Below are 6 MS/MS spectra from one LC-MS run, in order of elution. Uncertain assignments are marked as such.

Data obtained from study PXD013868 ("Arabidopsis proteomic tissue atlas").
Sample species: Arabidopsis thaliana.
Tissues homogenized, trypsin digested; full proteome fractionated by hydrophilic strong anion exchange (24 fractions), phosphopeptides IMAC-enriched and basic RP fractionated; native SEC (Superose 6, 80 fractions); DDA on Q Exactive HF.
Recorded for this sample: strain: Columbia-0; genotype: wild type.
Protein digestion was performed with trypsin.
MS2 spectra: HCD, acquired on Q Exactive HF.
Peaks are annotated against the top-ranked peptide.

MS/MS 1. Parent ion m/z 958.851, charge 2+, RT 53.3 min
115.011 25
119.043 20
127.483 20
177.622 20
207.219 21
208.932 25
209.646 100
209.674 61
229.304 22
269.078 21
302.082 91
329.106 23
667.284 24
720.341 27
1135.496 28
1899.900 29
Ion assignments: 720.341 -> y6, 1135.496 -> y10, 329.106 -> b4-H2O
ID: SDGSC(cam)DC(cam)GGWDTGC(cam)NLR
Confidence: weak, 60%
Runners-up: none

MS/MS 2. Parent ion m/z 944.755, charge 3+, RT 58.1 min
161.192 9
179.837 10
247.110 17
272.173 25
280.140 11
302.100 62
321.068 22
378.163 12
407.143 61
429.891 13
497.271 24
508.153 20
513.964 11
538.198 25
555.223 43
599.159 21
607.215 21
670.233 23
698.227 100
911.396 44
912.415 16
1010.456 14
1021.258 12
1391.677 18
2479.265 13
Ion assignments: nothing assigned
ID: no reliable match

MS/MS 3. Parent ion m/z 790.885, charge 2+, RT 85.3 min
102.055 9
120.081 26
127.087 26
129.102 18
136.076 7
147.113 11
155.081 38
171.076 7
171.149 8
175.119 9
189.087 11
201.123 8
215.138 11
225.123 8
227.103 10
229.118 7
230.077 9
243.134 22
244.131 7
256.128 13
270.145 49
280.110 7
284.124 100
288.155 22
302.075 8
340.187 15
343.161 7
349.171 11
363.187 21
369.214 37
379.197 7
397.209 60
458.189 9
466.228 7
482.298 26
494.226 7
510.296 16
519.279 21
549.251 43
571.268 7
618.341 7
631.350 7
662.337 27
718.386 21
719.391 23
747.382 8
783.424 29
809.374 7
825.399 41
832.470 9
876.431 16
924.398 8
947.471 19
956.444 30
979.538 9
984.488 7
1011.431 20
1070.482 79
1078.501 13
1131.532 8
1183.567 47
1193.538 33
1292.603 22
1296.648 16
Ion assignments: 147.113 -> y1 +K, 363.187 -> y3 +SE, 549.251 -> y5 +GE, 662.337 -> y6 +I, 825.399 -> y7 +Y, 956.444 -> y8 +M, 1070.482 -> y9 +N, 1183.567 -> y10 +I, 1296.648 -> y11 +L, 155.081 -> b2 +GP, 284.124 -> b3 +E, 397.209 -> b4 +L, 510.296 -> b5 +I, 129.102 -> y1-H2O, 379.197 -> b4-H2O, 127.087 -> a2, 256.128 -> a3, 369.214 -> a4, 482.298 -> a5, 215.138 -> EL-CO internal, 225.123 -> EL-H2O internal, 227.103 -> PE internal, 243.134 -> EL internal, 340.187 -> PEL internal, 102.055 -> imm. E, 136.076 -> imm. Y
ID: GPELINMYIGESEK isolated at M+1
Confidence: strong, 90%
Runners-up: none
Formula: C69H110N16O24S

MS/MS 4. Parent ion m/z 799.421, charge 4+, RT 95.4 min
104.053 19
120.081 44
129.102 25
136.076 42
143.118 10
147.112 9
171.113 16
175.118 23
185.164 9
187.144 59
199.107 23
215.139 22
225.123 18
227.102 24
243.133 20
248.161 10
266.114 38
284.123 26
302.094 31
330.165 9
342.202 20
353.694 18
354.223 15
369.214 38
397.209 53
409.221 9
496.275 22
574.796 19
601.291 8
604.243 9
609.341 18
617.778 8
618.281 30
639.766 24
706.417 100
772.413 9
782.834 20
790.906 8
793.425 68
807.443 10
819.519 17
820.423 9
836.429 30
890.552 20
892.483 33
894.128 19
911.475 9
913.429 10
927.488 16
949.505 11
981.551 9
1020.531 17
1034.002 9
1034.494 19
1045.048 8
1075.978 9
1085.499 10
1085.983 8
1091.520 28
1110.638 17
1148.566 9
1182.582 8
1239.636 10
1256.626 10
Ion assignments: nothing assigned
ID: no peptide assigned

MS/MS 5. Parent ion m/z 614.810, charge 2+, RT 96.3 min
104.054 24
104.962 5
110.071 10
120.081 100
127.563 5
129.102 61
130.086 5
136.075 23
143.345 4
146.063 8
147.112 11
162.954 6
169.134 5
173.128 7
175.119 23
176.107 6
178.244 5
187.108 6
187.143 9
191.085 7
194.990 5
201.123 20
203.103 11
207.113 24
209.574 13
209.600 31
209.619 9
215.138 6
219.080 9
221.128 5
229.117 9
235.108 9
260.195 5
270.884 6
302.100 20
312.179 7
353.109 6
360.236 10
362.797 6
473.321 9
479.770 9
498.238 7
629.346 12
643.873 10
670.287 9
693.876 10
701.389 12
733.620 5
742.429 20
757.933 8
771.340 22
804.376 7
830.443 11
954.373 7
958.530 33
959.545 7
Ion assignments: nothing assigned
ID: unassigned

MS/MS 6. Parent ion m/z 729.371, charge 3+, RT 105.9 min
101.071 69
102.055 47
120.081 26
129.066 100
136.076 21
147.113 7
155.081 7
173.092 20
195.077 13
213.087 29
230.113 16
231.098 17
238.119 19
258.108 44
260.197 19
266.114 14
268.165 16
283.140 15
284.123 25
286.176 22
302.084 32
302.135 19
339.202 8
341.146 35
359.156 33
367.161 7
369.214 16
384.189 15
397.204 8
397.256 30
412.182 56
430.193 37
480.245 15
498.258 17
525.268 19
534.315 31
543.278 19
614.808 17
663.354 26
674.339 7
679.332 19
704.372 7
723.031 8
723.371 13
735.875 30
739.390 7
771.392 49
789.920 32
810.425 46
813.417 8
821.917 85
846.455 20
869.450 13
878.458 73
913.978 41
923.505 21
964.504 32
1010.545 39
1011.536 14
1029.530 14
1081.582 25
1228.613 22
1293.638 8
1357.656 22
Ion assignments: nothing assigned
ID: unidentified
Seems to contain ions of: GAETALTALEM(ox)ASLFEHHLK/3 at m/z 729.04, with 129.066 -> b2, 147.113 -> y1, 258.108 -> b3, 260.197 -> y2, 359.156 -> b4, 397.256 -> y3, 430.193 -> b5, 534.315 -> y4, 543.278 -> b6, 663.354 -> y5, 810.425 -> y6, 923.505 -> y7, 1010.545 -> y8, 1081.582 -> y9, 1228.613 -> y10, 1357.656 -> y11